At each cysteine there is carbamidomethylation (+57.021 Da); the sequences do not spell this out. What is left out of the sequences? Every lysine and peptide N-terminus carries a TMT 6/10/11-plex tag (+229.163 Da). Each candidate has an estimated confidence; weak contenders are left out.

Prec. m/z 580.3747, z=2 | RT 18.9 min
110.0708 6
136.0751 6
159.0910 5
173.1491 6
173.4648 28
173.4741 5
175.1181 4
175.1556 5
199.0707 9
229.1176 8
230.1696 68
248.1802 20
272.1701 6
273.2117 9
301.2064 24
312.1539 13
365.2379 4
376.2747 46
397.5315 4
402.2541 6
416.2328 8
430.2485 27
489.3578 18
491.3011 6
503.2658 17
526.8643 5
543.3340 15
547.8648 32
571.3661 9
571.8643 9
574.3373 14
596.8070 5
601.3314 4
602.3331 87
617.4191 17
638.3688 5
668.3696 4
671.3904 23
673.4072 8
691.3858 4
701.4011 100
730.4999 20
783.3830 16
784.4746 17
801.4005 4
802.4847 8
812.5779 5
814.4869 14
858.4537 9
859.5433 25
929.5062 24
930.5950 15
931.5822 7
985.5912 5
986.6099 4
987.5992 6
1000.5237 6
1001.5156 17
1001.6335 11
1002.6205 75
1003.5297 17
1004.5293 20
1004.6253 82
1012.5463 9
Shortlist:
1. AELAAVK (more likely than not, 75%)
Neutral mass: 1158.735 Da
Matched peaks: 230.17 = cleaved tag, 376.27 = y1, 430.25 = b2, 859.54 = y6, 301.21 = b1, 730.50 = y5, 617.42 = y4, 784.47 = b6, 543.33 = b3, 273.21 = a1, 571.86 = prec-NH3 2+, 571.37 = prec-H2O 2+, 402.25 = a2

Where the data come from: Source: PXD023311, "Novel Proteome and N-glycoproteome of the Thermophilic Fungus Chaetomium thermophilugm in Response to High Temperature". organism=Thermochaetoides thermophila. Sample details: strain: CGMCC 3.17990; material: mycelium; medium: CCM medium; time: 3 days growth; temperature: 30, 50 and 55 °C mixed in one TMT set; fraction: 7. Enzyme: trypsin. Setup: Q Exactive Plus, HCD.